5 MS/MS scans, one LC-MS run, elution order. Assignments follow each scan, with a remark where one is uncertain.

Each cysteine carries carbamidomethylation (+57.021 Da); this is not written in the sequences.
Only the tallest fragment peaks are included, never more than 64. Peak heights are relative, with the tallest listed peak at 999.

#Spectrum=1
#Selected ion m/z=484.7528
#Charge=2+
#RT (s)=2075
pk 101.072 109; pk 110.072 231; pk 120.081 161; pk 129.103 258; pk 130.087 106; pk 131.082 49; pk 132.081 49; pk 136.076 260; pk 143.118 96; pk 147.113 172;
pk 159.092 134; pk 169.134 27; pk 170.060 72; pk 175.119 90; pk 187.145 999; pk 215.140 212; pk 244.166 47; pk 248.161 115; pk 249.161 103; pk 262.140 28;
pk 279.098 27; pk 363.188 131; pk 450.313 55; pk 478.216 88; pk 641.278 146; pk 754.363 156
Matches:
  TLIYDDTK: 0.99
Modified residues: none
Elemental formula: C43H69N9O16
Error: +5.0 ppm
Assignments:
y1-H2O 129.103
y1-NH3 130.087
imm(Y) 136.076
y1 147.113
a2 187.145
b2 215.140
y2 248.161
internal YD 279.098
y3 363.188
y4 478.216
y5 641.278
y6 754.363

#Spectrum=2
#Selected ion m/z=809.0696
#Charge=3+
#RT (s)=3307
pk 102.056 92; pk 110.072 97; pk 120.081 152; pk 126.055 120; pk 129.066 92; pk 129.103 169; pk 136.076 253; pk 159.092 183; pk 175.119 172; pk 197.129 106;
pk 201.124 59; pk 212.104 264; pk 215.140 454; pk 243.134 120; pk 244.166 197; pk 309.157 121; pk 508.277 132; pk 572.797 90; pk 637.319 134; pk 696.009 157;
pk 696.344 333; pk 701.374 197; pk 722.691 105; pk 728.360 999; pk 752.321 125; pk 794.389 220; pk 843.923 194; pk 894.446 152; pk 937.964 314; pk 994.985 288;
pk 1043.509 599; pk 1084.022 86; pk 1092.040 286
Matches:
  EIPPNSTVQWEEASRPWVSGR: 0.99
Modified residues: none
Elemental formula: C107H161N31O34
Error: +2.0 ppm
Assignments:
a1 102.056
imm(W) 159.092
y1 175.119
internal TV 201.124
internal PN 212.104
a2 215.140
b2 243.134
internal PPN 309.157
y9 2+ 508.277
y10 2+ 572.797
y11 2+ 637.319
y18 3+ 696.009
y18 3+ M+1 696.344
y6 701.374
y19 3+ 728.360
y13 2+ 794.389
y14 2+ 843.923
y15 2+ 894.446
y16 2+ 937.964
y17 2+ 994.985
y18 2+ 1043.509
y19 2+ 1092.040

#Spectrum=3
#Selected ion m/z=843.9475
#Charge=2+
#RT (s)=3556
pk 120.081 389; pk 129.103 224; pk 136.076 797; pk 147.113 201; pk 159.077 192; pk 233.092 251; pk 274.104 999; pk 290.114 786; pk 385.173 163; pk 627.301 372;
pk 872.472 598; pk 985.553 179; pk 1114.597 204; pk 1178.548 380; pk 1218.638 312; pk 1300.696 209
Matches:
  TGDLSVELPSAELEVK: 0.90
Modified residues: none
Elemental formula: C73H123N17O28
Error: +4.8 ppm
Assignments:
y1-H2O 129.103
y1 147.113
b2 159.077
b3 274.104
internal PSAE 385.173
internal PSAELE 627.301
y8 872.472
y9 985.553
y10 1114.597
y12 1300.696

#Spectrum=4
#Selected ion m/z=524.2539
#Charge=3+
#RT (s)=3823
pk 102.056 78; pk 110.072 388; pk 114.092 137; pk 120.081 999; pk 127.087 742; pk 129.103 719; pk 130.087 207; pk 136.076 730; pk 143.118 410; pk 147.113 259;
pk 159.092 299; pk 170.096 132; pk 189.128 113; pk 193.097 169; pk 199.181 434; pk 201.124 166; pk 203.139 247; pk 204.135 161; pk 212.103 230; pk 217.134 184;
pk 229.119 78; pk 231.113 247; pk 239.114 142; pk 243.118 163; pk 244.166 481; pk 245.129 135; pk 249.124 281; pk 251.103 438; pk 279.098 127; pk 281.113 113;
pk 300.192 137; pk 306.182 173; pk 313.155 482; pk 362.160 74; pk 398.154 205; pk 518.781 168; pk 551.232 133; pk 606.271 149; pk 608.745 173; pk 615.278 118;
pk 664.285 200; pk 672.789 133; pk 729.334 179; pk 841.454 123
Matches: no confident match

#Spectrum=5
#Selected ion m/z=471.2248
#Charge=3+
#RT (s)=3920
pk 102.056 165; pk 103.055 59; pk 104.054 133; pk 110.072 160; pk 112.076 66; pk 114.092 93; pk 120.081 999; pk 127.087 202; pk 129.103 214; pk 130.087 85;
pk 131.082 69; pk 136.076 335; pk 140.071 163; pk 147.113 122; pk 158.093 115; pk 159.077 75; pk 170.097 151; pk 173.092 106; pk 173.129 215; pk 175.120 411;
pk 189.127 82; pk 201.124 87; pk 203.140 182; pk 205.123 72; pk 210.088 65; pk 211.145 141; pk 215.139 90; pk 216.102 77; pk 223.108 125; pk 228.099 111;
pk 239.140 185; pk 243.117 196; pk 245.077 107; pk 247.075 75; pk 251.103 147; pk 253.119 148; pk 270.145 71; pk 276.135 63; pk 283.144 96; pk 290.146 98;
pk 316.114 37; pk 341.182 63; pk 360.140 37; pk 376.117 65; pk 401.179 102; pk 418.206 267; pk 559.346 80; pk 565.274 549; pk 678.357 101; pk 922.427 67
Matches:
  ASSIMDELFQDR: 0.99
Modified residues: none
Elemental formula: C59H94N16O22S
Error: +5.4 ppm
Assignments:
imm(E) 102.056
imm(M) 104.054
imm(F) 120.081
a2 131.082
y1-NH3 158.093
b2 159.077
internal SI-CO 173.129
y1 175.120
internal SI 201.124
b3-H2O 228.099
internal DE 245.077
internal MD 247.075
internal FQ 276.135
y4 2+ 283.144
y2 290.146
b4-H2O 341.182
internal MDE 376.117
y3-NH3 401.179
y3 418.206
y4 565.274
y5 678.357
y7 922.427

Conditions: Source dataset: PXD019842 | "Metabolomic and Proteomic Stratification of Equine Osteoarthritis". The sample material stems from Equus caballus. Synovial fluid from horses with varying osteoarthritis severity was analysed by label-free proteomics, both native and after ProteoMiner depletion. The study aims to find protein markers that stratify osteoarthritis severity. The sample: material: synovial fluid; extract: ProteoMiner depleted. The sample was digested using trypsin. Instrument of acquisition: Q Exactive.